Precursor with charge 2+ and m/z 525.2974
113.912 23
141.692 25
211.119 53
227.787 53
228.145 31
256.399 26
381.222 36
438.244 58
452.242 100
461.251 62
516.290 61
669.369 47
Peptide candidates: {"ARPESKPHK": 0.90}
Formula: C45H76N16O13 | Error: +2.4 ppm | Matched intensity: 57% | Backbone bonds with an ion: 3 of 8
Labelled peaks: y3 = 381.22, b2 = 228.15, b6 = 669.37, b8++ = 452.24, b2-NH3 = 211.12, p-H2O++ = 516.29

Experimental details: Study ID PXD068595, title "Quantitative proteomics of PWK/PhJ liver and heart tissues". Organism: Mus musculus. Conditions of this sample: strain: PWK/PhJ; material: heart. Enzyme: trypsin. Instrument used: Orbitrap Exploris 480. Fragmentation used: HCD.